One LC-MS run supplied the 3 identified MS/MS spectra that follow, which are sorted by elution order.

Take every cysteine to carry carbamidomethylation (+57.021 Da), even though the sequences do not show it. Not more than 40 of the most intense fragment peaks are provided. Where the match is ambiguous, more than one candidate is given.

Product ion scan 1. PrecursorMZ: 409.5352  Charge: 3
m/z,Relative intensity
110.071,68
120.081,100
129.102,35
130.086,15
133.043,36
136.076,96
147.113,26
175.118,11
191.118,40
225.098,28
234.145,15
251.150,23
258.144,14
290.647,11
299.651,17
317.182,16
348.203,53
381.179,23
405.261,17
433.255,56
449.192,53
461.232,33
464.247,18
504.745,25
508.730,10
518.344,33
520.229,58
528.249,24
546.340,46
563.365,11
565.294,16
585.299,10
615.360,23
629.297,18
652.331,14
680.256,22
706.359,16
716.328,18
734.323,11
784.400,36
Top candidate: RLYICAGCGR as its M+1 isotope
How sure: strong, 90%
Calculated mass: 1224.5856 Da | Cleavages seen: 5 of 9 | Residues the ladder does not order: R1-Y3, G7-G9
Peak annotations:
immonium C(cam): 133.043
immonium Y: 136.076
y1: 175.118
y4++: 225.098
a3: 405.261
b3: 433.255
y4: 449.192
a4: 518.344
y5: 520.229
b4: 546.340
y6: 680.256

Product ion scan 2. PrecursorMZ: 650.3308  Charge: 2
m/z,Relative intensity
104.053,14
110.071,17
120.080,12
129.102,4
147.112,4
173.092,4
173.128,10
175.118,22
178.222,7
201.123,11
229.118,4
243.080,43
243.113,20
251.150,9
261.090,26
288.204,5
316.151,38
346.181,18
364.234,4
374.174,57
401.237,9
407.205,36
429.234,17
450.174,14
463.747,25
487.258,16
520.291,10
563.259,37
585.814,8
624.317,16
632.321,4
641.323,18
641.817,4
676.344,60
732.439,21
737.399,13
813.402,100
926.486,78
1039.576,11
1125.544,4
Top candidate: [Acetyl]-SMILHLLCDR
How sure: strong, 90%
Calculated mass: 1298.6475 Da | Cleavages seen: 8 of 9 | Residues the ladder does not order: C8-D9
Peak annotations:
immonium M: 104.053
immonium H: 110.071
y1: 175.118
b2-H2O: 243.080
LH internal: 251.150
b2: 261.090
a3: 346.181
ILH internal: 364.234
b3: 374.174
y6++: 407.205
y3: 450.174
y7++: 463.747
b4: 487.258
y8++: 520.291
y4: 563.259
y9++: 585.814
b5: 624.317
precursor-H2O++: 641.323
precursor-NH3++: 641.817
y5: 676.344
b6: 737.399
y6: 813.402
y7: 926.486
y8: 1039.576
b9: 1125.544

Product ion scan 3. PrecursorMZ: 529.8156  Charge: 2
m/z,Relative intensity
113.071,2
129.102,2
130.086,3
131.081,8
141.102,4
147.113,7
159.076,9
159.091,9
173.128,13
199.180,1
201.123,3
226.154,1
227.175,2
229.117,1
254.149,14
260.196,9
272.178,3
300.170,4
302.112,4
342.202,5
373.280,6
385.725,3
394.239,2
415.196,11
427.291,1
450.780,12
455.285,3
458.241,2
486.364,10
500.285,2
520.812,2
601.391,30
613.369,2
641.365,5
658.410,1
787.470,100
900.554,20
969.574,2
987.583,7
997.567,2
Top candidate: ASIWDLLLK
How sure: very strong, 99%
Calculated mass: 1057.6172 Da | Cleavages seen: 8 of 8 | Specificity: one end was not made by the enzyme | Residues the ladder does not order: none
Peak annotations:
y1-H2O: 129.102
y1-NH3: 130.086
a2: 131.081
y1: 147.113
b2: 159.076
immonium W: 159.091
SI-CO internal: 173.128
LL-CO internal: 199.180
SI internal: 201.123
LL internal: 227.175
DL internal: 229.117
b3-H2O: 254.149
y2: 260.196
IW-CO internal: 272.178
IW internal: 300.170
WD internal: 302.112
DLL internal: 342.202
y3: 373.280
y6-NH3++: 385.725
y6++: 394.239
IWD internal: 415.196
y7++: 450.780
DLLL internal: 455.285
b4: 458.241
y4: 486.364
precursor-H2O++: 520.812
y5: 601.391
y6: 787.470
y7: 900.554
y8-H2O: 969.574
y8: 987.583

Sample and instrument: Conditions of this sample: run type: standard; material: synthetic tryptic peptide pool. Instrument = Orbitrap Fusion ETD; fragmentation = HCD. Origin: chemical peptide synthesis.